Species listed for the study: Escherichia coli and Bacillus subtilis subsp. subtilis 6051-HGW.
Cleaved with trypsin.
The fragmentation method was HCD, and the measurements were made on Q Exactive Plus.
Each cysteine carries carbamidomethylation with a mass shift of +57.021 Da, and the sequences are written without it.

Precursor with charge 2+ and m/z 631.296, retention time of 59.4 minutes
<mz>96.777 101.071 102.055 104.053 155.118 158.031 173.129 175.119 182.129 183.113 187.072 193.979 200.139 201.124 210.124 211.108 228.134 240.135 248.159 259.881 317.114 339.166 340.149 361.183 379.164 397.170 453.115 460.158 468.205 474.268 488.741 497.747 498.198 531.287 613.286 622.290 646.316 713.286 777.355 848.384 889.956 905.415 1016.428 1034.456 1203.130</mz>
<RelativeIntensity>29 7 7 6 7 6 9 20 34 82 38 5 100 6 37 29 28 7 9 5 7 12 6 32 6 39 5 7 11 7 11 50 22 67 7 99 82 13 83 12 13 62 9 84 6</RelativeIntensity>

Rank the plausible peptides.
#1 QVEGAMN[+0.9840]GIGER (0.99)

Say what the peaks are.
- 175.119: y1
- 361.183: y3
- 474.268: y4
- 531.287: y5
- 646.316: y6
- 777.355: y7
- 905.415: y9
- 1034.456: y10
- 228.134: b2
- 210.124: b2-H2O
- 211.108: b2-NH3
- 339.166: b3-H2O
- 340.149: b3-NH3
- 397.170: b4-NH3
- 468.205: b5-NH3
- 713.286: b7-H2O
- 101.071: a1
- 200.139: a2
- 622.290: parent-H2O^2+
- 187.072: int EG
- 102.055: Imm-E
- 104.053: Imm-M